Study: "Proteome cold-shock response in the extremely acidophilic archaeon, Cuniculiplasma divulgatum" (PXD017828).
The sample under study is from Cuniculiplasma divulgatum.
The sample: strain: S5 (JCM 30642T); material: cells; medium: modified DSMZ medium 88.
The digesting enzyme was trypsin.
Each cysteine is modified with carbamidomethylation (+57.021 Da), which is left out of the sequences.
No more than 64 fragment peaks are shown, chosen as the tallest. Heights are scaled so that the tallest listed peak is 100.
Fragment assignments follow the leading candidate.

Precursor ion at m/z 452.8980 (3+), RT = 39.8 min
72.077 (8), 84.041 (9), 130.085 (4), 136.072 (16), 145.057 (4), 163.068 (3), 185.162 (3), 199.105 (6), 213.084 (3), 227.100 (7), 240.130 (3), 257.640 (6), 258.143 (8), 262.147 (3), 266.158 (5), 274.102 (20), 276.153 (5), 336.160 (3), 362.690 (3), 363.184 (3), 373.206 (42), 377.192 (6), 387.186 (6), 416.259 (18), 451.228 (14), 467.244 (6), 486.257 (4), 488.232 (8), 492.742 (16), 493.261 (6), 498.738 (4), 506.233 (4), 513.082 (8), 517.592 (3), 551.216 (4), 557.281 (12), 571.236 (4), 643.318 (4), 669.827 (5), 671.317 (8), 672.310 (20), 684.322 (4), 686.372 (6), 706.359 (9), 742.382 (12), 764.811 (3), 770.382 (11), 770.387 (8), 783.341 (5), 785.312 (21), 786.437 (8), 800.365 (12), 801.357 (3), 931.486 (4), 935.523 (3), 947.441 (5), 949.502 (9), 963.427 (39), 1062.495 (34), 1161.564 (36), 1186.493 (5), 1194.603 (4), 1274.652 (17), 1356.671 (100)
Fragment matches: 276.15: y2 +EK, 373.21: y3 +P, 488.23: y4 +D, 686.37: y6 +VV, 266.16: b2 +HK, 671.32: b5 +EFE, 336.16: b5++, 770.38: b6 +V, 492.74: b8++ +VD, 130.09: y1-NH3, 258.14: y2-H2O, 377.19: b3-H2O, 643.32: a5, 742.38: a6, 1356.67: p
Shortlist:
1. HKEFEVVDPEK	very strong, 99%
Molecular formula: C61H93N15O20; Protein match: Succinate--CoA ligase [ADP-forming] subunit beta (sucC, A0A1N5VES4); Location: 211-221; Organism: Cuniculiplasma divulgatum; Measured neutral mass: 1355.672 Da